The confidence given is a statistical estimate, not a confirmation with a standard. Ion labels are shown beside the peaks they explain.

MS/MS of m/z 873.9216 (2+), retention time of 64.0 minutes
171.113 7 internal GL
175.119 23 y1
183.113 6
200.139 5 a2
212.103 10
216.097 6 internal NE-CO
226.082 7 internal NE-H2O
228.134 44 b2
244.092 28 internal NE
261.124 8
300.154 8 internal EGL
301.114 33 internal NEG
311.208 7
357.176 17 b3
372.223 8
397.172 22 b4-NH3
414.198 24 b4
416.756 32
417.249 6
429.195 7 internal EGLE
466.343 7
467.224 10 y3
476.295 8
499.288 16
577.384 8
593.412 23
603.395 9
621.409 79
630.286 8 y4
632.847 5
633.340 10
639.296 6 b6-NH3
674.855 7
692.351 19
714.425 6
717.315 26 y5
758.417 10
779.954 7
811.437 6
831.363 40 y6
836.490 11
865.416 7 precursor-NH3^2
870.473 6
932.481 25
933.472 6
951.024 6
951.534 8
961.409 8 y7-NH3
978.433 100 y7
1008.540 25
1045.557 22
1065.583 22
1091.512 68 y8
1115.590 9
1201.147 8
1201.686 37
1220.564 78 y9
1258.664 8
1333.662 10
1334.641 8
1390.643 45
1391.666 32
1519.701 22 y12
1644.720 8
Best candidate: INEGLEIFNSYYER
P(correct): 99%
Mods: none
Elemental formula: C79H115N19O26
Calculated mass: 1745.8261 Da
Precursor error: +1.5 ppm
Matched intensity: 50%
Backbone bonds with an ion: 11 of 13
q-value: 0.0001
Protein match: General negative regulator of transcription subunit 3 (NOT3, P06102)
Position in protein: 17-30
Protein's organism: Saccharomyces cerevisiae
Order taken from the database: I1-N2, Y12-E13

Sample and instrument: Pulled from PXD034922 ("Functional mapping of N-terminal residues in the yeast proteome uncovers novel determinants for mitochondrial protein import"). The sample was sourced from Saccharomyces cerevisiae. Conditions of this sample: strain: BY4741; material: cells; genotype: NAT3-protein A tagged; treatment: bait Nat3p (NatB); extract: IgG affinity purification of translating ribosomes (sel-TRAP). Enzymatic digestion was performed using trypsin. Fragment spectra were generated by HCD and measured on Q Exactive.